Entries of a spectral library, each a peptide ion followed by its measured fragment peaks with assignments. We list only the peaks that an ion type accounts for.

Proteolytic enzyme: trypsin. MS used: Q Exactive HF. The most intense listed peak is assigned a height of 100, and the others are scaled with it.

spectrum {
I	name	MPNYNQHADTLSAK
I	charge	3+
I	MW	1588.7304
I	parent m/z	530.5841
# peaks
129.102|100 "y1-H2O+"
136.076|98 "Y immonium"
486.905|87 "y13+++"
729.850|75 "y13++"
681.326|57 "y12++"
705.378|54 "y7+"
147.113|42 "y1+"
305.182|41 "y3+"
110.072|40 "H immonium"
624.307|40 "y11++"
842.437|32 "y8+"
130.086|32 "y1-NH3+"
673.309|32 "y12-NH3++ isotope"
212.102|30 "int. PN"
687.372|30 "y7-H2O+"
401.204|27 "int. ADTL"
634.342|27 "y6+"
519.313|22 "y5+"
672.811|21 "y12-NH3++"
542.773|20 "y10++"
218.149|19 "y2+"
200.139|18 "y2-H2O+"
721.343|18 "y13-NH3++"
}
Posterior probability: 0.99

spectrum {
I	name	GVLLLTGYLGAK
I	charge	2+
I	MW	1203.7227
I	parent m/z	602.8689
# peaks
86.097|100 "L/I immonium"
270.181|47 "b3+"
822.474|47 "y8+"
709.387|45 "y7+"
129.102|28 "a2+"
608.341|26 "y6+"
935.558|22 "y9+"
199.180|19 "int. LL-CO"
227.176|16 "int. LL"
275.171|16 "y3+"
157.097|13 "b2+"
147.113|12 "y1+"
388.256|11 "y4+"
84.081|11 "K-NH3 immonium"
383.265|11 "b4+"
136.076|11 "Y immonium"
200.140|10 "y2-H2O+"
143.118|8 "int. LG-CO"
355.270|7 "a4+"
218.150|7 "y2+"
130.086|7 "y1-NH3+"
171.112|7 "int. LG"
}
Posterior probability: 0.99

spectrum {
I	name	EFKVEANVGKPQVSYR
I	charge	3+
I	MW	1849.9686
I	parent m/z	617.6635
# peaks
749.394|100 "y6+"
934.512|22 "y8+"
375.200|20 "y6++"
723.890|19 "y13++"
674.353|19 "y12++"
186.124|16 "int. GK"
611.660|15 "p-H2O+++"
486.269|12 "b4-H2O+"
249.123|11 "a2+"
175.119|11 "y1+"
609.835|11 "y11++"
787.935|9 "y14++"
524.274|8 "y4+"
425.214|7 "y3+"
652.336|6 "y5+"
229.117|6 "int. VE"
226.118|6 "int. PQ"
600.321|5 "b11++"
574.307|4 "y10++"
800.389|4 "b7-H2O+"
}
Posterior probability: 0.99

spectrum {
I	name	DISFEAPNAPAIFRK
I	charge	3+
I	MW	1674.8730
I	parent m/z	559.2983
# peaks
201.123|100 "a2+"
1013.589|49 "y9+"
731.457|45 "y6+"
507.299|33 "y9++"
207.113|31 "int. SF-CO"
235.107|19 "int. SF"
364.151|17 "int. SFE"
229.118|15 "b2+"
542.817|14 "y10++"
283.140|12 "int. APN"
916.536|11 "y8+"
802.495|10 "y7+"
212.103|10 "int. PN"
120.081|10 "F immonium"
1084.626|7 "y10+"
366.231|5 "y6++"
298.139|5 "b3-H2O+"
498.784|5 "y9-NH3++"
277.118|5 "int. FE"
634.406|5 "y5+"
435.187|4 "int. SFEA"
354.176|4 "int. APNA"
450.278|4 "y3+"
1213.669|4 "y11+"
563.367|3 "y4+"
598.333|3 "y11-H2O++"
129.102|3 "y1-H2O+"
607.340|3 "y11++"
}
Posterior probability: 0.99